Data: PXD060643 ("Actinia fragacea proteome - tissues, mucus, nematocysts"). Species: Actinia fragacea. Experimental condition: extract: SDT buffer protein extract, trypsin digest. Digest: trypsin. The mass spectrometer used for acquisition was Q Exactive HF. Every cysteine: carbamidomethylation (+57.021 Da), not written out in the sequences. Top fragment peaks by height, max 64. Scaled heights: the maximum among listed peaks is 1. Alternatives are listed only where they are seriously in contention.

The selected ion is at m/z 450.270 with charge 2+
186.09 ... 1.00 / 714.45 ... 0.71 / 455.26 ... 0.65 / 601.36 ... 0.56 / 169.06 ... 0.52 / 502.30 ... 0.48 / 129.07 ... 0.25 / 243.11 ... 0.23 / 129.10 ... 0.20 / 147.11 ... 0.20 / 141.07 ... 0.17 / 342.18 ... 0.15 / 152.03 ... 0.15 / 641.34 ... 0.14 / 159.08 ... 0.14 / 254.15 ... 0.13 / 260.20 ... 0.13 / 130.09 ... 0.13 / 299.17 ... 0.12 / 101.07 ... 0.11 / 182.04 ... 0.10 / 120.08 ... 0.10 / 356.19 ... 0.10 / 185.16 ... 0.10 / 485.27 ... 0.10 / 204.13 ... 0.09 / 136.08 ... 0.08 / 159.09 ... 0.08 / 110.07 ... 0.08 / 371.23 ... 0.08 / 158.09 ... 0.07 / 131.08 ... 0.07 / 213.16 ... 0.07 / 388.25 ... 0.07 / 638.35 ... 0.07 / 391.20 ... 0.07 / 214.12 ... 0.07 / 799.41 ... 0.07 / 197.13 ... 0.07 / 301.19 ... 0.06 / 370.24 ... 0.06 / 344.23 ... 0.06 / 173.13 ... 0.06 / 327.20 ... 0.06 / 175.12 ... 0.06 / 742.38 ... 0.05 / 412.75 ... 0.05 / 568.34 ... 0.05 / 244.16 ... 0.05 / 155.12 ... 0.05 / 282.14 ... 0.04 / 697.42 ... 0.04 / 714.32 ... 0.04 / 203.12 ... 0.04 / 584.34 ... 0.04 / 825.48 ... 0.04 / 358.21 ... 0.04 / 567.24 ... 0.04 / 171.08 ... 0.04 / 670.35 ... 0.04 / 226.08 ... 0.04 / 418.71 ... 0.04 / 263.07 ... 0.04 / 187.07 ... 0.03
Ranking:
  QGIVNQIK (prob. 0.85)
  GQIVNQIK (prob. 0.15)
Two adjacent residues could be the other way round.
Molecular formula: C39H70N12O12
Bonds covered: 6 of 7
From protein: Uncharacterized protein LOC116289200 (LOC116289200, A0A6P8HH91)
Location: 4041-4048
Specificity: one end was not made by the enzyme
Residues whose order the peaks leave open: Q1-G2
Matched peaks (best match): 186.09 = b2, 714.45 = y6, 455.26 = int(IVNQ), 601.36 = y5, 169.06 = b2-NH3, 502.30 = y4, 243.11 = int(NQ), 129.10 = y1-H2O, 147.11 = y1, 342.18 = int(VNQ), 260.20 = y2, 130.09 = y1-NH3, 299.17 = b3, 101.07 = a1, 356.19 = int(NQI), 185.16 = int(IV-CO), 485.27 = y4-NH3, 371.23 = y3-NH3, 158.09 = a2, 213.16 = int(IV), 388.25 = y3, 214.12 = int(VN), 301.19 = y5++, 370.24 = y3-H2O, 327.20 = int(IVN), 282.14 = b3-NH3, 697.42 = y6-NH3, 584.34 = y5-NH3